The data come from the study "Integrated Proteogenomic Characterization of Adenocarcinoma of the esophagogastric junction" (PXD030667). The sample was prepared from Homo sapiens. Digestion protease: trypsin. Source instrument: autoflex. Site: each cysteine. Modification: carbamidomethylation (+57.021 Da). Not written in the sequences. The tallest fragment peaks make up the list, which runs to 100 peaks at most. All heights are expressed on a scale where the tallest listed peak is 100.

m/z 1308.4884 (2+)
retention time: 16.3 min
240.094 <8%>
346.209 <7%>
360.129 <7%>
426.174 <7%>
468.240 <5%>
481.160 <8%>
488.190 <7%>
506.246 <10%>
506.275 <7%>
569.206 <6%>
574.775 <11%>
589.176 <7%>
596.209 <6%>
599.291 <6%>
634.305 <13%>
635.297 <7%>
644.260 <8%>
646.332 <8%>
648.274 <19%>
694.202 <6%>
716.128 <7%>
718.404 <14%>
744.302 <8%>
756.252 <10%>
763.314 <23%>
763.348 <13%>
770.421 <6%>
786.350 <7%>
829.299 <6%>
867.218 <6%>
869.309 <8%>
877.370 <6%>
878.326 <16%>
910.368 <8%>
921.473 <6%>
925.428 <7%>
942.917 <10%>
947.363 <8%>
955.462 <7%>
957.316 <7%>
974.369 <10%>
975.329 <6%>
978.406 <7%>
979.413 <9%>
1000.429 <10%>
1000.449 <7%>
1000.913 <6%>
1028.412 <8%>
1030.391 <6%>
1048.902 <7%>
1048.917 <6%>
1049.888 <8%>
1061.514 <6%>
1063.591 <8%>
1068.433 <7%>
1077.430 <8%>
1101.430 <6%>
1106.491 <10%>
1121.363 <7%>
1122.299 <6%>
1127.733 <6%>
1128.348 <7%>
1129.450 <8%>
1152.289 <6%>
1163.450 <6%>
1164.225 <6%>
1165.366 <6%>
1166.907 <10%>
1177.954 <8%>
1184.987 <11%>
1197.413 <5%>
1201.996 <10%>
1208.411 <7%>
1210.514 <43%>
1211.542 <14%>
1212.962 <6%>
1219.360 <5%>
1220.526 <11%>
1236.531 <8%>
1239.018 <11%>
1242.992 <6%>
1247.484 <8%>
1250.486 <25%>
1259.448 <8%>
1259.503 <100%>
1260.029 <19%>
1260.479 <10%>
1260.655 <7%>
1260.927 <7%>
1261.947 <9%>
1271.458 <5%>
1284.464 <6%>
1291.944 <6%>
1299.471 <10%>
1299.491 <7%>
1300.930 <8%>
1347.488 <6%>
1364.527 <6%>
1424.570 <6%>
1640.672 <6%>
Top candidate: DTTSDKDDS(+79.97)LGS(+79.97)QQTNEQCAQK - fairly confident, 95%
Mods: phosphorylation on S9 and phosphorylation on S12
Calculated mass: 2614.9732 Da
Precursor mass error: -4.2 ppm
Explained intensity: 29%
Bond coverage: 10 of 21
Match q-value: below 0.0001
Source protein: Nuclear autoantigen Sp-100 (SP100, P23497)
Position in protein: 220-241
Protein's organism: Homo sapiens
Neutral mass: 2614.962 Da
Order not shown by the fragments: D1-D5, S9-Q13, Q14-T15, A20-K22
Fragment matches: 346.209 = y3+ +AQK, 506.246 = y4+ +C, 634.305 = y5+ +Q, 763.348 = y6+ +E, 877.370 = y7+ +N, 1106.491 = y9+ +QT, 1048.902 = y17++, 648.274 = b6+, 763.314 = b7+ +D, 878.326 = b8+ +D, 1640.672 = y14-H3PO4+, 1201.996 = y21-H3PO4++, 947.363 = b9-H3PO4+, 1197.413 = b11-H2O+, 1284.464 = b12-H3PO4+, 1259.503 = p-H3PO4++, 1299.491 = p-H2O++, 488.190 = QCAQ internal